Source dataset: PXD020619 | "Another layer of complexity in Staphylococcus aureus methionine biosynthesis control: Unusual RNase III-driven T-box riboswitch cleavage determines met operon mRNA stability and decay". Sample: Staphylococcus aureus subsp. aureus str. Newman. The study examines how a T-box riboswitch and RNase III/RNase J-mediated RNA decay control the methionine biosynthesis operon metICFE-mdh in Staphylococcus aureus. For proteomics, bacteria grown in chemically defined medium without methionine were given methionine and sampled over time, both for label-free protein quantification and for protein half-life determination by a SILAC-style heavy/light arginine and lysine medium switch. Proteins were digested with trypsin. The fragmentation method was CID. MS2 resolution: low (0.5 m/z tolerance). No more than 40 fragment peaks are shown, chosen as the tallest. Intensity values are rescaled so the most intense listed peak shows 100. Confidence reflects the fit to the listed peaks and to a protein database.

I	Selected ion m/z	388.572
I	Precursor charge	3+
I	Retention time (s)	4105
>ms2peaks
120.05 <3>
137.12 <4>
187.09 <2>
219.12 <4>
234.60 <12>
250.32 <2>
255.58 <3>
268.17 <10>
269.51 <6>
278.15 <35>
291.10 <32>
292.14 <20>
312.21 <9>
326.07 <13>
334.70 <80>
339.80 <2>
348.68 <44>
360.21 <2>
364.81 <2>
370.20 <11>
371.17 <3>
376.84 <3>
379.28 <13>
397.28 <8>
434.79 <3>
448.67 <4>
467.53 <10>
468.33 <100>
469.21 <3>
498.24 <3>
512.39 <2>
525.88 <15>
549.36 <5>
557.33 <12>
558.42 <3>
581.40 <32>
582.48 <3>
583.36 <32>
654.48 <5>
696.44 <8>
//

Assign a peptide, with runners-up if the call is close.
IK(+8.01)DAFLAELK(+8.01)
Probability: 0.99

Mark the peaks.
268.17 [y2] | 397.28 [y3] | 468.33 [y4] | 234.60 [y4++] | 581.40 [y5] | 291.10 [y5++] | 364.81 [y6++] | 525.88 [y9++] | 583.36 [b5] | 696.44 [b6] | 348.68 [b6++] | 137.12 [y1-H2O] | 379.28 [y3-H2O] | 120.05 [imm. F] | 469.21 [y4 M+1] | 582.48 [y5 M+1]

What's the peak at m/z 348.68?
m/z 348.68: b6++, the first 6 residues (IKDAFL), charge 2+.

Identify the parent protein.
Putative aldehyde dehydrogenase (SAV2122, Q99SD6), residues 291 to 300.